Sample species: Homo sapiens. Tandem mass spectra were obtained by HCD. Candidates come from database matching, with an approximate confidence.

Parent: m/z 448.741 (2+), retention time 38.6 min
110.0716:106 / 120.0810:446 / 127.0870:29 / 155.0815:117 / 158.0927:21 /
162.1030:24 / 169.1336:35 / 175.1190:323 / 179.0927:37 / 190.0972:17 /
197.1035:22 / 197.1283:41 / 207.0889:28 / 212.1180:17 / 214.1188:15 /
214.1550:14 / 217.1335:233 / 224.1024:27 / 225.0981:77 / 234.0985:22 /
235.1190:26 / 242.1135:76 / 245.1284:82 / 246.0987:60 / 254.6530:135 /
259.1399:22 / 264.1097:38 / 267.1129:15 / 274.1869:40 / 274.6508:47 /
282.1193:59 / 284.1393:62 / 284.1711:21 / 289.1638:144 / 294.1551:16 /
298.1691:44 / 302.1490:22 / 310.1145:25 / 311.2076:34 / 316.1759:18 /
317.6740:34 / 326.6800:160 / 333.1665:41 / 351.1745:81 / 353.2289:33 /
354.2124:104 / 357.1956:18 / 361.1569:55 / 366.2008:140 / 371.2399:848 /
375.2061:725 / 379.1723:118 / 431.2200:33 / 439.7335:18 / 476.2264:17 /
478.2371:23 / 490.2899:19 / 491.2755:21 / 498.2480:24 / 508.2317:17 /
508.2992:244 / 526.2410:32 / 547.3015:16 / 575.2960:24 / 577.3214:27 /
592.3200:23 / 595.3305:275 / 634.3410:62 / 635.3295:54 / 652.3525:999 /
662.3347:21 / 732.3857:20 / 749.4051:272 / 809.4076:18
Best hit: FPGSHPVR
Certainty: confident
Close rivals: -
Theoretical neutral mass: 895.4664 Da
Protein: Histone-lysine N-methyltransferase SMYD3 (SMYD3, Q9H7B4)
Residues: 362-369
Taxon: Homo sapiens
Observed mass: 895.467 Da
Order not shown by the fragments: none
Ion assignments:
- y1, 175.1190
- y2, 274.1869
- y3, 371.2399
- y4, 508.2992
- y4++, 254.6530
- y5, 595.3305
- y5++, 298.1691
- y6, 652.3525
- y6++, 326.6800
- y7, 749.4051
- y7++, 375.2061
- b2, 245.1284
- b3, 302.1490
- b5, 526.2410
- y1-NH3, 158.0927
- y3-H2O, 353.2289
- y3-NH3, 354.2124
- y4-H2O, 490.2899
- y4-NH3, 491.2755
- y5-H2O, 577.3214
- y5-H2O++, 289.1638
- y6-H2O, 634.3410
- y6-NH3, 635.3295
- y6-H2O++, 317.6740
- y7-NH3, 732.3857
- y7-H2O++, 366.2008
- b3-H2O, 284.1393
- b5-H2O, 508.2317
- a2, 217.1335
- a5, 498.2480
- precursor-H2O++, 439.7335
- int PG-CO, 127.0870
- int PG, 155.0815
- int PV-CO, 169.1336
- int SH-CO, 197.1035
- int PV, 197.1283
- int SH-H2O, 207.0889
- int PGS-H2O, 224.1024
- int SH, 225.0981
- int HP, 235.1190
- int PGS, 242.1135
- int GSH-H2O, 264.1097
- int GSH, 282.1193
- int PGSH, 379.1723
- int PGSHP, 476.2264
- int PGSHPV, 575.2960
- H immonium, 110.0716
- F immonium, 120.0810